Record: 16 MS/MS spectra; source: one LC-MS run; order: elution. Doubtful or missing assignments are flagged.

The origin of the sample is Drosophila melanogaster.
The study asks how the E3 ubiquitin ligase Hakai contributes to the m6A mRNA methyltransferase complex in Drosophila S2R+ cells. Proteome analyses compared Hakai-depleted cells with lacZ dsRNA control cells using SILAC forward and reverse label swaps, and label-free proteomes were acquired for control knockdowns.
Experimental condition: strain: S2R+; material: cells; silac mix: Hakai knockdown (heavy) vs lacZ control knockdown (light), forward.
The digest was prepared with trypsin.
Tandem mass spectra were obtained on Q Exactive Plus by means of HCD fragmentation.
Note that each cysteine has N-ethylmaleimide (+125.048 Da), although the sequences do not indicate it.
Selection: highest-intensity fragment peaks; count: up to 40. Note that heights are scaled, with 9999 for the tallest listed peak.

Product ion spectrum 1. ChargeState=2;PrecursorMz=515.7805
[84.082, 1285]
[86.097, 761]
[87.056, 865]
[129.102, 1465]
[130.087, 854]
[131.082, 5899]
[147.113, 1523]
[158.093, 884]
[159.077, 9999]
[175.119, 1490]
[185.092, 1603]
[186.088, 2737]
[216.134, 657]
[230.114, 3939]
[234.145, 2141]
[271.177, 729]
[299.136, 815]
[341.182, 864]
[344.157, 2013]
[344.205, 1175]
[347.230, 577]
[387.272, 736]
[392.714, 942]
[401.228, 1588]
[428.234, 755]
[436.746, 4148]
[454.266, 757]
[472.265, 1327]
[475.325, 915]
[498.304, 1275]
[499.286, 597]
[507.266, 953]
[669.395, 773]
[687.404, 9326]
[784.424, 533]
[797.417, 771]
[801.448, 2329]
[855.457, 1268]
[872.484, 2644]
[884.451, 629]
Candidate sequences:
* SAANPDKISK: 99%
Molecular formula: C43H75N13O16 | Calculated mass: 1029.5455 Da | Explained intensity: 90% | Protein's organism: Drosophila melanogaster | Observed mass: 1029.546 Da
Peak annotations: {"84.082": "immonium K-NH3", "86.097": "immonium L/I", "87.056": "immonium N", "129.102": "y1-H2O", "130.087": "y1-NH3", "131.082": "a2", "147.113": "y1", "158.093": "int(AN-CO)", "159.077": "b2", "186.088": "int(AN)", "216.134": "y2-H2O", "230.114": "b3", "234.145": "y2", "341.182": "int(PDK)", "344.157": "b4", "344.205": "y6++", "347.230": "y3", "392.714": "y7-NH3++", "401.228": "y7++", "428.234": "y8-NH3++", "436.746": "y8++", "454.266": "int(PDKI)", "472.265": "y9++", "475.325": "y4", "507.266": "p-NH3++", "669.395": "y6-H2O", "687.404": "y6", "784.424": "y7-NH3", "797.417": "b8", "801.448": "y7", "855.457": "y8-NH3", "872.484": "y8", "884.451": "b9"}

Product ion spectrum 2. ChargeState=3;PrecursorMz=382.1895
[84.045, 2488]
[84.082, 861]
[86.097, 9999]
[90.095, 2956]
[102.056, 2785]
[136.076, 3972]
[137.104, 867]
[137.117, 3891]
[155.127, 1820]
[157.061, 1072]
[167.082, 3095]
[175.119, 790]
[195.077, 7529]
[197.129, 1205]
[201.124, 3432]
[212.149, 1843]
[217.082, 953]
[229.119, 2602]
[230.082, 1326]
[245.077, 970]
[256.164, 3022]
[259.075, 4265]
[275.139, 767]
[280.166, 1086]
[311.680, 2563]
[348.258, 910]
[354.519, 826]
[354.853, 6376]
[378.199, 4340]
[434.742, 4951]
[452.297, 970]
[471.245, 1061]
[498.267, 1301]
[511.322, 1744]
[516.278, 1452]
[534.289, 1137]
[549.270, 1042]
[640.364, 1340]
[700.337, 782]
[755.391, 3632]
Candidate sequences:
* EM[Oxidation]IDEYK[Label:13C(6)15N(2)]GK[Label:13C(6)15N(2)]: 99%
Molecular formula: C36[13C]12H77N7[15N]4O18S | Calculated mass: 1143.5453 Da | Explained intensity: 63% | Observed mass: 1143.547 Da
Peak annotations: {"84.045": "immonium E-H2O", "86.097": "immonium L/I", "102.056": "a1", "136.076": "immonium Y", "137.117": "y1-H2O", "155.127": "y1", "201.124": "int(ID-CO)", "212.149": "y2", "217.082": "int(DE-CO)", "229.119": "int(ID)", "245.077": "int(DE)", "256.164": "y4++", "259.075": "b2-H2O", "311.680": "y5-H2O++", "348.258": "y3", "378.199": "y6++", "434.742": "y7++", "511.322": "y4", "640.364": "y5", "755.391": "y6"}

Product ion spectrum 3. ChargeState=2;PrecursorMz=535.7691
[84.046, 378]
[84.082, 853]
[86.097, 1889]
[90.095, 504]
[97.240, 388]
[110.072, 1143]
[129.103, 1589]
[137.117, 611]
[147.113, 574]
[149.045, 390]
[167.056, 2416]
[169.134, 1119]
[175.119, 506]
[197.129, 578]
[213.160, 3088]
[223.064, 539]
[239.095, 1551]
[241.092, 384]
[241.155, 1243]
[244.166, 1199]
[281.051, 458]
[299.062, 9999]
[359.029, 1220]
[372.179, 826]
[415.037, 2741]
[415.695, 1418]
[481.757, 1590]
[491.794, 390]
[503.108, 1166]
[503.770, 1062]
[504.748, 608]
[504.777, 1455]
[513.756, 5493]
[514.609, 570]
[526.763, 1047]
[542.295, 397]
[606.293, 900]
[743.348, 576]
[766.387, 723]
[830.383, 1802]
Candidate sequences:
* [Delta:H(2)C(2)]-TLSHSQM[Oxidation]PK: 80%
Observed mass: 1069.524 Da
Peak annotations: {"84.046": "immonium Q-NH3", "84.082": "immonium K-NH3", "86.097": "immonium L/I", "110.072": "immonium H", "129.103": "y1-H2O", "147.113": "y1", "213.160": "a2", "241.155": "b2", "244.166": "y2", "372.179": "y6++", "415.695": "y7++", "503.770": "p-CH4SO++", "526.763": "p-H2O++", "542.295": "y5-CH4SO", "606.293": "y5", "743.348": "y6", "766.387": "y7-CH4SO", "830.383": "y7"}

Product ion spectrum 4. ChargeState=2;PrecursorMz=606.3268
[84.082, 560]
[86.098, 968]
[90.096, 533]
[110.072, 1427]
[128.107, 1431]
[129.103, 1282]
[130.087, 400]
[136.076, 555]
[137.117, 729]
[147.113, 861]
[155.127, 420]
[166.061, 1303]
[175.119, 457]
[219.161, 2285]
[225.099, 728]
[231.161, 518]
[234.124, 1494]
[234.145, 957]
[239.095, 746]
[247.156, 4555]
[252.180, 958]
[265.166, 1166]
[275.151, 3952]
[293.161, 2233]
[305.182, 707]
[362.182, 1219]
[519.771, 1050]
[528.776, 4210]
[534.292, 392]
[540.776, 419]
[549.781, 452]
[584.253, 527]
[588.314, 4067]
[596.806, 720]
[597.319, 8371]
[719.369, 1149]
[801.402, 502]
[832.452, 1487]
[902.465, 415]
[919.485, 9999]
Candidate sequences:
* [Acetyl]-IHSINATQASK: 85%
Molecular formula: C51H86N16O18 | Calculated mass: 1210.6306 Da | Explained intensity: 68% | Protein's organism: Drosophila melanogaster | Observed mass: 1210.639 Da
Peak annotations: {"84.082": "immonium K-NH3", "86.098": "immonium L/I", "110.072": "immonium H", "128.107": "a1", "129.103": "y1-H2O", "130.087": "y1-NH3", "147.113": "y1", "225.099": "int(HS)", "234.145": "y2", "265.166": "a2", "275.151": "b2-H2O", "293.161": "b2", "305.182": "y3", "362.182": "b3-H2O", "519.771": "y10-H2O++", "528.776": "y10++", "534.292": "y5", "597.319": "p-H2O++", "719.369": "y7", "832.452": "y8", "902.465": "y9-NH3", "919.485": "y9"}

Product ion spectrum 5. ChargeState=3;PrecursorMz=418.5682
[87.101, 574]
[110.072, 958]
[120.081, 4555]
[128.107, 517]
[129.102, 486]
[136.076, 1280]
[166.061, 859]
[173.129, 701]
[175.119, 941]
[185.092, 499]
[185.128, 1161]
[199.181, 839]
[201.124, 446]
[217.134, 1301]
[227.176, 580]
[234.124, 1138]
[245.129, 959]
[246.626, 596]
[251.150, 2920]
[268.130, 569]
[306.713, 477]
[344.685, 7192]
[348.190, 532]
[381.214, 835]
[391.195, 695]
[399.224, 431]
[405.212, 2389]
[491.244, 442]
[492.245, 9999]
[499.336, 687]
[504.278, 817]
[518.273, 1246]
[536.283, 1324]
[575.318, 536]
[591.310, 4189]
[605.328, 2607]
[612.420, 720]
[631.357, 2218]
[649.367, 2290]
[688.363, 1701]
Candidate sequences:
* IHPTSIISGYR[Label:13C(6)15N(4)]: 99%
Molecular formula: C50[13C]6H90N12[15N]4O16 | Calculated mass: 1252.6803 Da | Explained intensity: 51% | Protein's organism: Drosophila melanogaster | Observed mass: 1252.683 Da
Peak annotations: {"110.072": "immonium H", "136.076": "immonium Y", "173.129": "int(SI-CO)", "185.128": "y1", "199.181": "int(II-CO)", "201.124": "int(SI)", "227.176": "int(II)", "246.626": "y4++", "251.150": "b2", "348.190": "y2", "399.224": "int(PTSI)", "405.212": "y3", "492.245": "y4", "518.273": "b5-H2O", "536.283": "b5", "605.328": "y5", "631.357": "b6-H2O", "649.367": "b6"}

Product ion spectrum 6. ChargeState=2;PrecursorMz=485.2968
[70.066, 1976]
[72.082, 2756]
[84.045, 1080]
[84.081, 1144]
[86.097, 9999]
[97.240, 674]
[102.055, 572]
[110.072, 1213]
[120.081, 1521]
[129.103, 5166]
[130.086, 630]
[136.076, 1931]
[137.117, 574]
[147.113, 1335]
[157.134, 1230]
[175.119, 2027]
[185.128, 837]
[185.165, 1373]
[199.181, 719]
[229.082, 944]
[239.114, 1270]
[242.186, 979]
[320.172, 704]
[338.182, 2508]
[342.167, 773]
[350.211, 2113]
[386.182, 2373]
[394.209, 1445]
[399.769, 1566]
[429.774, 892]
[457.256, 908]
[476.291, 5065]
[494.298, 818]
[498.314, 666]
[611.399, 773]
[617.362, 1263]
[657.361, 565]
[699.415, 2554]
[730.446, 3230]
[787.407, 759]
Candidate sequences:
* [Acetyl]-EGILALRR: 60%
Observed mass: 968.579 Da
Peak annotations: {"84.045": "immonium E-H2O", "86.097": "immonium L/I", "102.055": "immonium E", "175.119": "y1", "229.082": "b2", "342.167": "b3", "399.769": "y7++", "476.291": "p-H2O++", "498.314": "y4-NH3", "611.399": "y5-NH3"}

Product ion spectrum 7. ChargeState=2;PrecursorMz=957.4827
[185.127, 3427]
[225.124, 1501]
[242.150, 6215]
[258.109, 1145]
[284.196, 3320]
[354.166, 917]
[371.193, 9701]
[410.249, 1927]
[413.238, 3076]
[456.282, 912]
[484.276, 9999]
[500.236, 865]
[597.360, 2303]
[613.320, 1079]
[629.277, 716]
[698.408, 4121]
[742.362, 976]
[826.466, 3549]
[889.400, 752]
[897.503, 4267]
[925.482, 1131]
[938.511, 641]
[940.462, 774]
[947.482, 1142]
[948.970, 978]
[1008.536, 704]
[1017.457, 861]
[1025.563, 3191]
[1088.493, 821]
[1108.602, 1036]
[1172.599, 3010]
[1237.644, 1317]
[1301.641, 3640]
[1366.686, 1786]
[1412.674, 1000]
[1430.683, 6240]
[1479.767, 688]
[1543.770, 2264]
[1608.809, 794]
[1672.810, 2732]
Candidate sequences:
* IQEIEEM[Oxidation]QAQTIAEVR[Label:13C(6)15N(4)]: 99%
Molecular formula: C73[13C]6H134N18[15N]4O30S | Calculated mass: 1912.9440 Da | Explained intensity: 95% | Protein's organism: Drosophila melanogaster | Observed mass: 1912.951 Da
Peak annotations: {"185.127": "y1", "225.124": "b2-NH3", "242.150": "b2", "258.109": "int(QE)", "284.196": "y2", "354.166": "b3-NH3", "371.193": "b3", "413.238": "y3", "456.282": "a4", "484.276": "b4", "500.236": "int(QEIE)", "597.360": "y5", "613.320": "b5", "698.408": "y6", "742.362": "b6", "826.466": "y7", "889.400": "b7", "897.503": "y8", "925.482": "p-CH4SO++", "948.970": "p-NH3++", "1008.536": "y9-NH3", "1017.457": "b8", "1025.563": "y9", "1088.493": "b9", "1108.602": "y10-CH4SO", "1172.599": "y10", "1237.644": "y11-CH4SO", "1301.641": "y11", "1366.686": "y12-CH4SO", "1412.674": "b12-H2O", "1430.683": "b12", "1479.767": "y13-CH4SO", "1543.770": "y13", "1608.809": "y14-CH4SO", "1672.810": "y14"}

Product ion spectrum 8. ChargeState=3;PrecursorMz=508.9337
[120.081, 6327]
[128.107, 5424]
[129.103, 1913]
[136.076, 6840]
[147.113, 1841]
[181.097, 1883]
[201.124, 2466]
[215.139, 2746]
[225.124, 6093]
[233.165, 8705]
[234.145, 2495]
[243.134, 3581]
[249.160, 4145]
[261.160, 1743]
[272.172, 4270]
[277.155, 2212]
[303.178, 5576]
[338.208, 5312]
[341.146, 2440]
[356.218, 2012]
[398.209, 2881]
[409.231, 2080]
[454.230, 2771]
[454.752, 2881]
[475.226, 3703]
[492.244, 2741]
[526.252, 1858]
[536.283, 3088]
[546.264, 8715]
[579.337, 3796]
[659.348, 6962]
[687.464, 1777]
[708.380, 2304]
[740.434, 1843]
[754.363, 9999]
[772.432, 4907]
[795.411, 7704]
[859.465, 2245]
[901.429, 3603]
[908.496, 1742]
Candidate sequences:
* [Delta:H(2)C(2)]-QADIYLSEGLHPR: 90%
Calculated mass: 1523.7732 Da | Explained intensity: 27% | Protein's organism: Drosophila melanogaster | Observed mass: 1523.779 Da
Peak annotations: {"136.076": "immonium Y", "272.172": "y2", "341.146": "b3", "398.209": "y7++", "409.231": "y3", "454.230": "b4", "454.752": "y8++", "536.283": "y9++", "579.337": "y5", "708.380": "y6", "795.411": "y7", "908.496": "y8"}

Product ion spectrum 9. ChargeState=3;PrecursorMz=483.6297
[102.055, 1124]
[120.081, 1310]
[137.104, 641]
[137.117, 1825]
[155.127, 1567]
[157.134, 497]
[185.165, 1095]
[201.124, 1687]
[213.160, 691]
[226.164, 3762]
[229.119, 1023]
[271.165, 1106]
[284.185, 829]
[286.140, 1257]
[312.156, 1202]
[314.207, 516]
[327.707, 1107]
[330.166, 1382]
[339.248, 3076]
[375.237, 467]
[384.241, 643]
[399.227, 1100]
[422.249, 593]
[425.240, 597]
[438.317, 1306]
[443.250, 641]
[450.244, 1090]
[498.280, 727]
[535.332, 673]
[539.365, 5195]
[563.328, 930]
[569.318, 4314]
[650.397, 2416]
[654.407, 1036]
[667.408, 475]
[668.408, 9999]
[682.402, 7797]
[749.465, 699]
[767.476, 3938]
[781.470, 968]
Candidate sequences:
* FK[Label:13C(6)15N(2)]DVALVETVIAK[Label:13C(6)15N(2)]: 99%
Molecular formula: C55[13C]12H113N11[15N]4O19 | Calculated mass: 1447.8621 Da | Explained intensity: 90% | Protein's organism: Drosophila melanogaster | Observed mass: 1447.867 Da
Peak annotations: {"102.055": "immonium E", "120.081": "immonium F", "137.117": "y1-H2O", "155.127": "y1", "185.165": "int(LV-CO)", "201.124": "int(TV)", "213.160": "int(LV)", "226.164": "y2", "229.119": "int(VE)", "284.185": "b2", "286.140": "int(DVA)", "312.156": "int(VET-H2O)", "314.207": "int(TVI)", "330.166": "int(VET)", "339.248": "y3", "375.237": "y7-H2O++", "384.241": "y7++", "399.227": "int(DVAL)", "422.249": "int(K[Label:13C(6)15N(2)]DVA)", "438.317": "y4", "443.250": "int(LVET)", "498.280": "b4", "539.365": "y5", "569.318": "b5", "650.397": "y6-H2O", "654.407": "a6", "668.408": "y6", "682.402": "b6", "749.465": "y7-H2O", "767.476": "y7", "781.470": "b7"}

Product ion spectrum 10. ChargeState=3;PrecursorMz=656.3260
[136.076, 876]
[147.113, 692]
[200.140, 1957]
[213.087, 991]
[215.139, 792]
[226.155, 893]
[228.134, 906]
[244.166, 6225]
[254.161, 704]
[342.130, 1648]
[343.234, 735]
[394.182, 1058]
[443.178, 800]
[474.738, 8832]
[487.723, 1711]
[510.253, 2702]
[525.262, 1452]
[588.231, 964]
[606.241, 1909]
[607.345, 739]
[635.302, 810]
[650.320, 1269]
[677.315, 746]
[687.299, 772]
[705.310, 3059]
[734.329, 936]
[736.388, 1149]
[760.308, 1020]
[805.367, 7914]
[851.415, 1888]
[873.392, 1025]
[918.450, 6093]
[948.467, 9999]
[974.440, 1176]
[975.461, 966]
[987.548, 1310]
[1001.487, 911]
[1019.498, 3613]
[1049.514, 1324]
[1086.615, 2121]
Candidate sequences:
* LGEKAATNYTLEGAISNAGS: 45%
Observed mass: 1965.956 Da
Peak annotations: {"136.076": "immonium Y", "200.140": "int(KA)", "215.139": "int(TL)", "474.738": "b9++", "525.262": "b10++", "650.320": "p-H2O+++", "805.367": "y9", "918.450": "y10", "948.467": "b9", "1001.487": "y11-H2O", "1019.498": "y11", "1049.514": "b10"}

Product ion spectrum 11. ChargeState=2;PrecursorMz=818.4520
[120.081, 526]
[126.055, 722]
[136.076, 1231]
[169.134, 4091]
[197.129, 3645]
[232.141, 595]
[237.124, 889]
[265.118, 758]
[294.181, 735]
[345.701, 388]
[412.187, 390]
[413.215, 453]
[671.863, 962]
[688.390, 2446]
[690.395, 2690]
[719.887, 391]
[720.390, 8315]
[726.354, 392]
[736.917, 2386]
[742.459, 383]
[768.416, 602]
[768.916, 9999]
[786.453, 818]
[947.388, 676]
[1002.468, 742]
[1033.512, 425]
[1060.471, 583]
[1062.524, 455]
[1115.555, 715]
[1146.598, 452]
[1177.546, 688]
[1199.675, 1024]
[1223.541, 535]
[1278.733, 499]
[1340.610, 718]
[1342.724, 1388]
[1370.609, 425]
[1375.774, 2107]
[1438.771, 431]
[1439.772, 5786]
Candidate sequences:
* VPPPVIM[Oxidation]VQNVNFR[Label:13C(6)15N(4)]: 80%
Observed mass: 1634.889 Da
Peak annotations: {"120.081": "immonium F", "169.134": "a2", "197.129": "b2", "294.181": "b3", "671.863": "y11++", "688.390": "y12-CH4SO++", "720.390": "y12++", "736.917": "y13-CH4SO++", "768.916": "y13++", "786.453": "p-CH4SO++", "1033.512": "y8", "1146.598": "y9", "1342.724": "y11", "1375.774": "y12-CH4SO", "1439.772": "y12"}

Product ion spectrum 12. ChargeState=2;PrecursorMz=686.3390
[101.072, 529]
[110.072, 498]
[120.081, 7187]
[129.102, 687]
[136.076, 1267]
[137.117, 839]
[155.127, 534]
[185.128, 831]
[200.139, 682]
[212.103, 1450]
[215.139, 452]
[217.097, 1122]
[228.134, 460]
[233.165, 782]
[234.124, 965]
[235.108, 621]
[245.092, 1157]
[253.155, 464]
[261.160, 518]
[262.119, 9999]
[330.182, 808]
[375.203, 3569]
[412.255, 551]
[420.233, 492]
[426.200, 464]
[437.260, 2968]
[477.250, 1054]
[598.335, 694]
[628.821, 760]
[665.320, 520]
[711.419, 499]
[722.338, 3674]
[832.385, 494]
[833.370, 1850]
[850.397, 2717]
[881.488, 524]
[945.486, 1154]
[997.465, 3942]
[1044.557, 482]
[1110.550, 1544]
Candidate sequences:
* FNLFQGCPNAK[Label:13C(6)15N(2)]: 99%
Molecular formula: C56[13C]6H90N14[15N]2O17S | Calculated mass: 1370.6533 Da | Explained intensity: 78% | Protein's organism: Drosophila melanogaster | Observed mass: 1370.663 Da
Peak annotations: {"101.072": "immonium Q", "120.081": "immonium F", "137.117": "y1-H2O", "155.127": "y1", "200.139": "int(NL-CO)", "212.103": "int(PN)", "228.134": "int(NL)", "233.165": "int(LF-CO)", "234.124": "a2", "245.092": "b2-NH3", "261.160": "int(LF)", "262.119": "b2", "375.203": "b3", "420.233": "y4-NH3", "437.260": "y4", "665.320": "y5", "722.338": "y6", "833.370": "y7-NH3", "850.397": "y7", "997.465": "y8", "1110.550": "y9"}

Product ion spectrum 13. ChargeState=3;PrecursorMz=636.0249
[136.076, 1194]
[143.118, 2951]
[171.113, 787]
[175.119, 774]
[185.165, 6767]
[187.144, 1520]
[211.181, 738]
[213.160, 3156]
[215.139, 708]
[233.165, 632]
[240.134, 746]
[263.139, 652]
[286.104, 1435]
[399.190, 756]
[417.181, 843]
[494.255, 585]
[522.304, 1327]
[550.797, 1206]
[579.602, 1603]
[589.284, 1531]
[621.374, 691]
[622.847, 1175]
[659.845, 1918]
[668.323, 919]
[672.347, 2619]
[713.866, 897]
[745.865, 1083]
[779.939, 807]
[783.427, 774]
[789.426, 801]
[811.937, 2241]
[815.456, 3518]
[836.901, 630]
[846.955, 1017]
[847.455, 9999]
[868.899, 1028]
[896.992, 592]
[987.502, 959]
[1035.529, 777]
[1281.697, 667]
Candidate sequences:
* LVAGGGAVEM[Oxidation]AASQLLTR[Label:13C(6)15N(4)]K[Label:13C(6)15N(2)]: 90%
Molecular formula: C68[13C]12H142N18[15N]6O26S | Calculated mass: 1905.0473 Da | Explained intensity: 45% | Protein's organism: Drosophila melanogaster | Observed mass: 1905.053 Da
Peak annotations: {"185.165": "a2", "213.160": "b2", "779.939": "y16-CH4SO++", "783.427": "y15++", "811.937": "y16++", "815.456": "y17-CH4SO++", "847.455": "y17++", "896.992": "y18++", "1281.697": "y11"}

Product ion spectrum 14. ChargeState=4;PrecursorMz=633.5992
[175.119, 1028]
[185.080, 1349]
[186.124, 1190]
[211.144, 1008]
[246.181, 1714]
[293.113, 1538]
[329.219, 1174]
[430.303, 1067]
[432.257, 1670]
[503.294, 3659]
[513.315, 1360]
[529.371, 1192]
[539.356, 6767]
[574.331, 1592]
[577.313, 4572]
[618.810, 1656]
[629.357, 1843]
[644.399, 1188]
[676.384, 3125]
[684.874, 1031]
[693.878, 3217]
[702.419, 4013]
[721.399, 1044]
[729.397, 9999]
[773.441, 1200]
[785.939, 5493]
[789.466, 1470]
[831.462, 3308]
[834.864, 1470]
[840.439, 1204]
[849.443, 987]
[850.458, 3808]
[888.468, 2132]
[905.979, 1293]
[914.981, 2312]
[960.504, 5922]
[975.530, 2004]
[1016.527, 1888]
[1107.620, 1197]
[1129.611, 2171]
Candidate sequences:
* KLSPIYEELAEKLQDEDVAIVK isolated at M+1: 99%
Molecular formula: C114H188N26O38 | Calculated mass: 2529.3578 Da | Explained intensity: 68% | Protein's organism: Drosophila melanogaster | Observed mass: 2530.368 Da (M+1 peak)
Peak annotations: {"211.144": "int(PI)", "246.181": "y2", "293.113": "int(YE)", "329.219": "b3", "430.303": "y4", "529.371": "y5", "539.356": "b5", "629.357": "y11++", "644.399": "y6", "684.874": "y12-H2O++", "693.878": "y12++", "702.419": "b6", "729.397": "y13++", "773.441": "y7", "785.939": "y14++", "831.462": "b7", "850.458": "y15++", "888.468": "y8", "905.979": "y16-H2O++", "914.981": "y16++", "960.504": "b8", "1016.527": "y9", "1129.611": "y10"}

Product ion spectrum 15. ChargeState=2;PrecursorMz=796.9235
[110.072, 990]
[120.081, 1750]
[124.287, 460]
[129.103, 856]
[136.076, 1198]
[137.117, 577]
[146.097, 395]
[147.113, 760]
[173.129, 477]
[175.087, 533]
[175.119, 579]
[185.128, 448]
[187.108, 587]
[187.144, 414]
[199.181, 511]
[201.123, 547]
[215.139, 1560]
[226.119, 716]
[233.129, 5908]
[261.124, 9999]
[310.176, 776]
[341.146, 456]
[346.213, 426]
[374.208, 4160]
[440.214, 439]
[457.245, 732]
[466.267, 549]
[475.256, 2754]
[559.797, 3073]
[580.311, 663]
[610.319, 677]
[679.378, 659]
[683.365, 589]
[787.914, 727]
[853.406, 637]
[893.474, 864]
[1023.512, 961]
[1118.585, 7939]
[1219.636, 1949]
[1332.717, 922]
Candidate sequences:
* [Delta:H(2)C(2)]-SFLTPQDVVNGVYK: 80%
Observed mass: 1591.832 Da
Peak annotations: {"120.081": "immonium F", "129.103": "y1-H2O", "136.076": "immonium Y", "147.113": "y1", "187.144": "int(LT-CO)", "215.139": "int(LT)", "226.119": "int(PQ)", "233.129": "a2", "261.124": "b2", "310.176": "y2", "341.146": "int(PQD)", "346.213": "a3", "374.208": "b3", "440.214": "int(PQDV)", "457.245": "b4-H2O", "466.267": "y4", "475.256": "b4", "559.797": "y10++", "580.311": "y5", "610.319": "y11++", "679.378": "y6", "787.914": "p-H2O++", "893.474": "y8", "1118.585": "y10", "1219.636": "y11", "1332.717": "y12"}

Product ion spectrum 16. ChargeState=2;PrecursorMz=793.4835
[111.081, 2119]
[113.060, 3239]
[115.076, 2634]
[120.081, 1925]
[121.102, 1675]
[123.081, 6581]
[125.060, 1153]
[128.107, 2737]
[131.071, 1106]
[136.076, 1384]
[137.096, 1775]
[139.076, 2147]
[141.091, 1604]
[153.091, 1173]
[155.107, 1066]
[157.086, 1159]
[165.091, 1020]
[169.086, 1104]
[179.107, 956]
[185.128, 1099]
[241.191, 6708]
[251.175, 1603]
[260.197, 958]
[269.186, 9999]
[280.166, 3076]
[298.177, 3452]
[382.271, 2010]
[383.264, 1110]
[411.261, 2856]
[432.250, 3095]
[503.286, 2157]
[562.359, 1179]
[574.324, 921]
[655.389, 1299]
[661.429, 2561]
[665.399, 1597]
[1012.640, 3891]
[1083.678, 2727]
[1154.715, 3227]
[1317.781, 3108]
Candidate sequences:
* [Acetyl]-ILYAAGELVQLLIK: 35%
Observed mass: 1584.952 Da
Peak annotations: {"128.107": "a1", "136.076": "immonium Y", "241.191": "a2", "251.175": "b2-H2O", "260.197": "y2", "269.186": "b2", "432.250": "b3", "503.286": "b4", "574.324": "b5", "1012.640": "y9", "1083.678": "y10", "1154.715": "y11", "1317.781": "y12"}